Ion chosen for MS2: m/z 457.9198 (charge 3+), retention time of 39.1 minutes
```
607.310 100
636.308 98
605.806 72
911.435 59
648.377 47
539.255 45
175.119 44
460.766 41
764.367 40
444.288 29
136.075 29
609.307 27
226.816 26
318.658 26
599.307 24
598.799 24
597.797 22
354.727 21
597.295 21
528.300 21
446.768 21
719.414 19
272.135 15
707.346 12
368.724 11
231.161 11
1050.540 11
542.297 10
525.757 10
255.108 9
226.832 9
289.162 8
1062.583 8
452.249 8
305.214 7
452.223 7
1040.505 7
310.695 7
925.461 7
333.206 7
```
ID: (tmtpro)-RFGAPSYNR [0.99]
Calculated mass: 1370.7380 Da
Precursor error: -0.3 ppm
Share of listed intensity explained: 53%
Fragment annotation:
m/z 175.119: y1 +R
m/z 289.162: y2 +N
m/z 452.223: y3 +Y
m/z 539.255: y4 +S
m/z 636.308: y5 +P
m/z 318.658: y5^2+
m/z 707.346: y6 +A
m/z 764.367: y7 +G
m/z 911.435: y8 +F
m/z 231.161: b1^2+ +(tmtpro)-R
m/z 333.206: b3^2+ +FG
m/z 368.724: b4^2+ +A
m/z 460.766: b6^2+ +PS
m/z 542.297: b7^2+ +Y
m/z 272.135: y2-NH3
m/z 648.377: b3-NH3
m/z 719.414: b4-NH3
m/z 136.075: Y immonium
m/z 305.214: whole tag

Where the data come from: Digest: trypsin. Instrument used: Orbitrap Fusion Lumos.